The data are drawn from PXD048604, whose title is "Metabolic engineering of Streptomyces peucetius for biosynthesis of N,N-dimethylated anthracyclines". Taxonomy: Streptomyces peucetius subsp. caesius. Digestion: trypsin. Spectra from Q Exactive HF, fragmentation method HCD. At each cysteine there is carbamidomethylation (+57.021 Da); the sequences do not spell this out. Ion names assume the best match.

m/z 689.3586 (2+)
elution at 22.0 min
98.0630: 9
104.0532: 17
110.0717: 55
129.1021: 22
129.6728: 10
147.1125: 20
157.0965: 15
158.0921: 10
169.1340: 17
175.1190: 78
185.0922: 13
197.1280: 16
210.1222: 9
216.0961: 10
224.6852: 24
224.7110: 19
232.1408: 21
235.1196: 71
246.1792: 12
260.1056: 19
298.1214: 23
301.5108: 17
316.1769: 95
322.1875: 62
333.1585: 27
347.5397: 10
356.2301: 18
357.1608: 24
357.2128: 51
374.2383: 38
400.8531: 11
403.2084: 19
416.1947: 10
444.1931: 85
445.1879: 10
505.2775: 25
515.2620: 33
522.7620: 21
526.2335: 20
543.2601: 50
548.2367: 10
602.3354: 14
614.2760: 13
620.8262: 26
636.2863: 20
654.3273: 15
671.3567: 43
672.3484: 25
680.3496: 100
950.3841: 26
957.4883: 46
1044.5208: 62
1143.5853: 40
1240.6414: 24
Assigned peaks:
mz,ion
110.0717,imm H
157.0965,SP-28 internal
158.0921,y1-17
169.1340,PV-28 internal
175.1190,y1
185.0922,SP internal
197.1280,PV internal
232.1408,y2
235.1196,b2
316.1769,b3-18
403.2084,b4-18
522.7620,y9^2
620.8262,y11^2
680.3496,precursor-18^2
957.4883,y8
1044.5208,y9
1143.5853,y10
1240.6414,y11
Match: HPVSPWGQKEGR, probability 99%
Mods: none; Monoisotopic mass: 1376.6949 Da; Cleavages seen: 6 of 11; From protein: Large ribosomal subunit protein uL2 (rplB, A0ABY6IB14); Residues: 245-256; Species: Streptomyces peucetius; Observed mass: 1376.703 Da; Residues whose order the peaks leave open: P5-E10